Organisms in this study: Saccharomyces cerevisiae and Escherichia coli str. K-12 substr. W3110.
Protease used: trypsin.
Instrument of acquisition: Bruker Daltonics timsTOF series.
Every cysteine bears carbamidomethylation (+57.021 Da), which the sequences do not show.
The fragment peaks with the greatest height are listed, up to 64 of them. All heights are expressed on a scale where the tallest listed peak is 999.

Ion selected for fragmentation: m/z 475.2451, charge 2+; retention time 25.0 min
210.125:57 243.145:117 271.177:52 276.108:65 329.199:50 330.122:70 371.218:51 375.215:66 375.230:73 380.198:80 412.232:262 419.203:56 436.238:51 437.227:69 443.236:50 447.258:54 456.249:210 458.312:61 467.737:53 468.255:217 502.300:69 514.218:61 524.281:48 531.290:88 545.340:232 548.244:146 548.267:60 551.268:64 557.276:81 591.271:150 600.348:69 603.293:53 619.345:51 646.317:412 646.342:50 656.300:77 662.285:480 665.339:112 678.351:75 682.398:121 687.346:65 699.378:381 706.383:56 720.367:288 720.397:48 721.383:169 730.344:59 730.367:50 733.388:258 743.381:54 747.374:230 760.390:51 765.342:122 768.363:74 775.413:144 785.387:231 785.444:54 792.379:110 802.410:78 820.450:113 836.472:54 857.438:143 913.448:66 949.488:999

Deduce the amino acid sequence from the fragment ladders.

For the precursor at m/z 475.2451 in charge state 2+, the neutral mass is 948.476 Da.

y ladder as read from the C-terminus, with water plus a proton (19.018) as the base:
y 531.290: +512.272 = a gap, left open
y 646.317: +115.027 = D
y 802.410: +156.093 = R
Remainder from the last y ion to MH+: 147.07 = F

Stepping through the b ions from the N-terminus, beginning from a proton (1.007):
b 419.203: +418.196 = a gap, left open
b 548.244: +129.041 = E
b 662.285: +114.041 = N
Subtracting water and the last b ion from MH+: 269.19 = a gap, perhaps L/I + R

Result: FRDEN<gap 269.19>, incomplete where a mass is shown.

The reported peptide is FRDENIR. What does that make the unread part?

269.19 Da is IR, whose residues add up to 269.185.
Its calculated mass is 948.478 Da, and the precursor gives 948.476.

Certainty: 0.98
Matched peaks: y4 = 531.290; y5 = 646.317; y6 = 802.410; b3 = 419.203; b4 = 548.244; b5 = 662.285; y2-NH3 = 271.177; y6-NH3 = 785.387; prec = 949.488